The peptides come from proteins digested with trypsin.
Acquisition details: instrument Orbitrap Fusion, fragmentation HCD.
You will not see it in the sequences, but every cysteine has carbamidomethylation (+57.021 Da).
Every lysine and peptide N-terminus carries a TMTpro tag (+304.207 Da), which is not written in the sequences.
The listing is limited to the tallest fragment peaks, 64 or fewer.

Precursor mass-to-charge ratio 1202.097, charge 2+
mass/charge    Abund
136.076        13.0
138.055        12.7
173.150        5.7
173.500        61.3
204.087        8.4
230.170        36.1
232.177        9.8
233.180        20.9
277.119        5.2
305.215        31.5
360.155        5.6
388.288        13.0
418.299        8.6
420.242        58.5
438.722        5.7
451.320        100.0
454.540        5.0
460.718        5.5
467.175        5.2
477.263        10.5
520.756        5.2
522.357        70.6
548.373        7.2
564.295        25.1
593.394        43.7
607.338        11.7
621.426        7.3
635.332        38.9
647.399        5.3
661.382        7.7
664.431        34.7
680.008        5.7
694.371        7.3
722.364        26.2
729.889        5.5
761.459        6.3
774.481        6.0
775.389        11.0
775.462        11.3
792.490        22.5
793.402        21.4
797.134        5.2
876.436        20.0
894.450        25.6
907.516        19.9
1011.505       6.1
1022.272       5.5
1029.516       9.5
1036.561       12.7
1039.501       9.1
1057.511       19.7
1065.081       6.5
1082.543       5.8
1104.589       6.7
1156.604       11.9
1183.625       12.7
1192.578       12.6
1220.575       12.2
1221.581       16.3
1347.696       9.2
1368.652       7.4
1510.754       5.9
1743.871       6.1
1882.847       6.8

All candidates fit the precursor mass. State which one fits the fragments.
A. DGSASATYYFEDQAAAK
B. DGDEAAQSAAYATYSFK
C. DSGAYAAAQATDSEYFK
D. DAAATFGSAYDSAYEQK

Pick A, DGSASATYYFEDQAAAK.

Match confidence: almost certain
Marked peaks: 136.076 imm Y, 277.119 int FE, 305.215 tag ion, 420.242 b1, 451.320 y1, 477.263 b2, 522.357 y2, 564.295 b3, 593.394 y3, 607.338 a4, 635.332 b4, 647.399 y4-17, 664.431 y4, 694.371 a5, 722.364 b5, 775.389 b6-18, 775.462 y5-17, 792.490 y5, 793.402 b6, 876.436 b7-18, 894.450 b7, 907.516 y6, 1029.516 a8, 1036.561 y7, 1039.501 b8-18, 1057.511 b8, 1183.625 y8, 1192.578 a9, 1220.575 b9, 1221.581 b9 M+1